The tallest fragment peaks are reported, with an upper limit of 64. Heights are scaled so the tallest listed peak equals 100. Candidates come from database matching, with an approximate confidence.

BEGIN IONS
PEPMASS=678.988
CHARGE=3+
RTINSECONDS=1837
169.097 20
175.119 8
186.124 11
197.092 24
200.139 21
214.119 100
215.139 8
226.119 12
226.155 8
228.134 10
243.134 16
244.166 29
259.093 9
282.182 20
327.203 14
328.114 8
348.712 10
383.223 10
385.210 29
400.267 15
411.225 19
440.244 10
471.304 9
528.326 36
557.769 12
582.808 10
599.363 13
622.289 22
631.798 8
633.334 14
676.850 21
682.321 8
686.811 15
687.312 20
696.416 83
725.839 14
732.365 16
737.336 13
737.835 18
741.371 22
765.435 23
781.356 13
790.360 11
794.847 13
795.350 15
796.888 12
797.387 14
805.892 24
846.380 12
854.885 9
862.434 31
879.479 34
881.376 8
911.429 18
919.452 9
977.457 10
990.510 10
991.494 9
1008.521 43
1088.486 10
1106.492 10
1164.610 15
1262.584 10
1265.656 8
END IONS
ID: VNLEESTGVENS(ph)PAGARPK
Est. probability: 0.99
Not ruled out: none
Calculated mass: 2033.9419 Da
From protein: Sec1 family domain-containing protein 1 (Scfd1, Q8BRF7)
Taxon: Mus musculus
Measured neutral mass: 2033.942 Da
Residues whose order the peaks leave open: V1-N2, G8-V9, N11-S12, P18-K19
Peaks accounted for: 244.166: y2; 400.267: y3; 471.304: y4; 528.326: y5; 599.363: y6; 696.416: y7; 348.712: y7++; 977.457: y9; 1106.492: y10; 1262.584: y12; 631.798: y12++; 682.321: y13++; 725.839: y14++; 790.360: y15++; 854.885: y16++; 911.429: y17++; 214.119: b2; 327.203: b3; 226.155: y2-H2O; 765.435: y8-H3PO4; 846.380: y8-NH3; 383.223: y8-H3PO4++; 879.479: y9-H3PO4; 440.244: y9-H3PO4++; 1008.521: y10-H3PO4; 1088.486: y10-H2O; 1164.610: y12-H3PO4; 582.808: y12-H3PO4++; 1265.656: y13-H3PO4; 633.334: y13-H3PO4++; 676.850: y14-H3PO4++; 741.371: y15-H3PO4++; 781.356: y15-H2O++; 805.892: y16-H3PO4++; 862.434: y17-H3PO4++; 919.452: y18-H3PO4++; 197.092: b2-NH3; 186.124: a2; 169.097: int(PA); 200.139: int(NL-CO); 215.139: int(LE-CO); 226.119: int(PAG); 228.134: int(NL); 243.134: int(LE); 259.093: int(EE)

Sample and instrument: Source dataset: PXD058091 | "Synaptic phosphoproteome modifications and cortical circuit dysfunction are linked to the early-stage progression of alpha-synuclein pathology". Material from Mus musculus was analysed. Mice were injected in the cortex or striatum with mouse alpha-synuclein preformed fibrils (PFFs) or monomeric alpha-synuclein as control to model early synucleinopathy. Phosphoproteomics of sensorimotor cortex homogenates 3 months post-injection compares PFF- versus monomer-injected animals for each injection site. Conditions of this sample: strain: C57; material: sensorimotor cortex homogenate; treatment: alpha-synuclein preformed fibrils; time: 3 months post-injection; extract: phosphopeptide enrichment (PolyMAC). Cleavage enzyme: trypsin. Acquisition details: instrument Orbitrap Fusion Lumos, fragmentation HCD.